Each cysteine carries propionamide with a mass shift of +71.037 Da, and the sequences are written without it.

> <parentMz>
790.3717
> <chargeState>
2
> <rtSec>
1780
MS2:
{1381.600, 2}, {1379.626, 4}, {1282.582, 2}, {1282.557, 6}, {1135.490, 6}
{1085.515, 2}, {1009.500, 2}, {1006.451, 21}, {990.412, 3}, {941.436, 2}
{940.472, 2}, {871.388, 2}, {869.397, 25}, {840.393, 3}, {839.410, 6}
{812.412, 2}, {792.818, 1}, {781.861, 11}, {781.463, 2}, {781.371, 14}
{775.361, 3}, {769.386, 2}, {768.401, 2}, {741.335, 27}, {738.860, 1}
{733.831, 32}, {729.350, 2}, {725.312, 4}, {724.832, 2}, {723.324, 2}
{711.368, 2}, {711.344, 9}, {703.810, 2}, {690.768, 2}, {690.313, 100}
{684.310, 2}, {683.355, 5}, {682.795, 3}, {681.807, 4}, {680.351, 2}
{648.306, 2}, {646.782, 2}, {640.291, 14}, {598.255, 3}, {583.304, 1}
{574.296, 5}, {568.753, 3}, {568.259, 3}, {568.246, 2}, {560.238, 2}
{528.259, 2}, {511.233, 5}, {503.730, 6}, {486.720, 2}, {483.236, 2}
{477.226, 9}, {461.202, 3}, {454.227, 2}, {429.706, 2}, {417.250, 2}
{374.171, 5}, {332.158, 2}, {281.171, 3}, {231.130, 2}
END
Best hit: ISPFEHQTYCQR, 99%
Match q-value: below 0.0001
Measured neutral mass: 1578.729 Da
Residues whose order the peaks leave open: C10-R12
Labelled peaks: 690.313 [y10²⁺] | 733.831 [y11²⁺] | 741.335 [y5] | 869.397 [y6] | 1006.451 [y7] | 781.371 [p-H2O²⁺] | 640.291 [y4] | 781.861 [p-NH3²⁺] | 477.226 [y3] | 711.344 [b6] | 1282.557 [y9] | 839.410 [b7] | 503.730 [y7²⁺] | 1135.490 [y8] | 374.171 [internal PFE] | 574.296 [b5] | 511.233 [internal PFEH] | 683.355 [a6] | 681.807 [y10-NH3²⁺] | 1379.626 [y10] | 725.312 [y11-NH3²⁺] | 461.202 [internal SPFE] | 568.753 [y8²⁺ iso1] | 724.832 [y11-H2O²⁺] | 332.158 [internal SPF] | 568.246 [y8²⁺] | 723.324 [y5-H2O] | 1085.515 [b9-H2O]

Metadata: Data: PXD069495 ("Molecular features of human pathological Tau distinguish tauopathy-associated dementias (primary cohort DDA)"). organism=Homo sapiens. Experimental condition: material: cerebral cortex; clinical group: Alzheimer disease; extract: sarkosyl-insoluble fraction. Proteins were proteolysed with trypsin. Spectra from timsTOF Pro.